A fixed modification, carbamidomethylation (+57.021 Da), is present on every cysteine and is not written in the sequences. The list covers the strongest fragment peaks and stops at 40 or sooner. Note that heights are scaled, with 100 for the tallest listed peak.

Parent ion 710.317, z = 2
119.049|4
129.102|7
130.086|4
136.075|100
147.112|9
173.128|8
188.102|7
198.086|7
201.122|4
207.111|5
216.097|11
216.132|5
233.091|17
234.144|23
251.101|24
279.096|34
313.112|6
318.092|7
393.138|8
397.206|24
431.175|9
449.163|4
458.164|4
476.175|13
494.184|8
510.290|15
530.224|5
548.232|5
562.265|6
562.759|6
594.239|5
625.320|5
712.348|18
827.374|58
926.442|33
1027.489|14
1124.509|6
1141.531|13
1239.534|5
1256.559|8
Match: YDNTVDSDLYSK - 99%
PTMs: none | Molecular formula: C61H90N14O25 | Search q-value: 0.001 | Residues whose order the peaks leave open: none
Assignments:
147.112	y1
234.144	y2
397.206	y3
510.290	y4
625.320	y5
712.348	y6
827.374	y7
926.442	y8
1027.489	y9
1141.531	y10
1256.559	y11
279.096	b2
393.138	b3
494.184	b4
129.102	y1-H2O
130.086	y1-NH3
216.132	y2-H2O
1124.509	y10-NH3
562.265	y10-H2O^2
562.759	y10-NH3^2
1239.534	y11-NH3
476.175	b4-H2O
251.101	a2
173.128	TV-CO internal
188.102	NT-CO internal
198.086	NT-H2O internal
201.122	TV internal
216.097	NT internal
318.092	DSD internal
431.175	DSDL internal
136.075	immonium Y

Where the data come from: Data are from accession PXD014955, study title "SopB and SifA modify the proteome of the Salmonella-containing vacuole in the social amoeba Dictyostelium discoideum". Species listed for the study: Dictyostelium discoideum and Salmonella enterica subsp. enterica serovar Typhimurium str. 14028S. Experimental condition: fraction: gel slice 6. Proteins were cut into peptides with trypsin. These are HCD spectra acquired on Q Exactive.